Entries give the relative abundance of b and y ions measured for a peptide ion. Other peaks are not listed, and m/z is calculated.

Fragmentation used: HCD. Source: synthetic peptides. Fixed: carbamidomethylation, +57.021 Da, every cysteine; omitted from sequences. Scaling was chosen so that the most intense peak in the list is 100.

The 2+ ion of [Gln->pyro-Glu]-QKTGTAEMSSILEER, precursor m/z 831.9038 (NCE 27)
175.119 34 y1
240.134 45 b2
304.162 51 y2
341.182 39 b3
398.203 24 b4
433.204 29 y3
499.251 20 b5
546.288 45 y4
570.288 22 b6
659.372 21 y5
699.331 22 b7
746.404 42 y6
830.371 20 b8
833.436 100 y7
964.477 94 y8
1093.519 98 y9
1164.557 91 y10
1265.604 19 y11
1322.626 38 y12
1423.673 21 y13

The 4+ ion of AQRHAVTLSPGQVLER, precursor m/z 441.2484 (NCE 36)
175.119 53 y1
209.126 1 y3^2
247.135 7 b4^2
282.654 26 b5^2
304.162 32 y2
332.188 34 b6^2
356.204 9 b3
382.712 45 b7^2
399.727 2 y7^2
417.246 100 y3
439.254 26 b8^2
482.770 35 b9^2
493.263 12 b4
516.314 74 y4
531.296 2 b10^2
559.807 3 b11^2
564.300 21 b5
644.373 16 y5
663.369 27 b6
701.394 19 y6
764.416 13 b7
877.500 11 b8
964.532 15 b9
1118.607 4 b11

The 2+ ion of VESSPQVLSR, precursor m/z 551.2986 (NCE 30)
175.119 3 y1
229.118 45 b2
262.151 6 y2
316.150 6 b3
350.211 25 y6^2
375.235 9 y3
393.727 3 y7^2
403.182 1 b4
474.303 6 y4
602.362 5 y5
699.415 54 y6
786.447 17 y7
873.479 100 y8
1002.521 14 y9

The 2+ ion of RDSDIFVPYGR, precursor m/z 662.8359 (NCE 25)
175.119 17 y1
232.140 1 y2
272.135 17 b2
359.167 1 b3
417.211 3 b7^2
465.738 1 b8^2
474.194 100 b4
492.257 23 y4
587.278 6 b5
591.325 4 y5
734.347 6 b6
738.393 8 y6
833.415 45 b7
851.477 87 y7
966.504 1 y8
1053.536 14 y9
1150.553 13 b10
1168.563 11 y10